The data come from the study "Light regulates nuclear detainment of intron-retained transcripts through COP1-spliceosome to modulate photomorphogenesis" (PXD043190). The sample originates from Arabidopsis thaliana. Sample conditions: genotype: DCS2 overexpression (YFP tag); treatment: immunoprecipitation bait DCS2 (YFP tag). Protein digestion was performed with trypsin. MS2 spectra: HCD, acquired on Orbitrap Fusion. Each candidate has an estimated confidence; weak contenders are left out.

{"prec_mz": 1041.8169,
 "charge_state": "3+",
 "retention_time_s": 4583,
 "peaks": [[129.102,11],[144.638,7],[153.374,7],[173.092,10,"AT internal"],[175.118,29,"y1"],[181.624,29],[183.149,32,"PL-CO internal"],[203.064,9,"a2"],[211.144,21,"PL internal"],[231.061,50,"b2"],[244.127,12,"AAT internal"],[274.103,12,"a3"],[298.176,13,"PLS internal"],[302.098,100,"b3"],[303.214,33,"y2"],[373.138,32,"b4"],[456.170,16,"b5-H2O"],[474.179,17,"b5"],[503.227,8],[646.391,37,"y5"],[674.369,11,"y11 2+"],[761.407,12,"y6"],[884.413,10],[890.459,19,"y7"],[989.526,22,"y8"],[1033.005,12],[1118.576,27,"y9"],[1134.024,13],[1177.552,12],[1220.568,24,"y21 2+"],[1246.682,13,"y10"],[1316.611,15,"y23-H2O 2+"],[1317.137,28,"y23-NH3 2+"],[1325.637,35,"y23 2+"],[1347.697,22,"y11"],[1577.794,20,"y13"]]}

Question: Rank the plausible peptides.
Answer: DDAATPLSSSDQTQETETKEVEDTIEKR
Certainty: very high, 99%
Competing matches: none

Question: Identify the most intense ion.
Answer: Ion: b3. m/z: 302.098. Corresponds to the first 3 residues (DDA), charge 1+.

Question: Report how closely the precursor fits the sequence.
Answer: Error in ppm: -2.8 (calculated m/z 1041.8198).

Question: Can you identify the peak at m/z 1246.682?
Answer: What appears at m/z 1246.682 is y10, namely the last 10 residues (KEVEDTIEKR), charge 1+.

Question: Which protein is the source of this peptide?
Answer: (thale cress) hypothetical protein (AXX17_At1g48980, A0A178W6Q7), residues 59 to 86.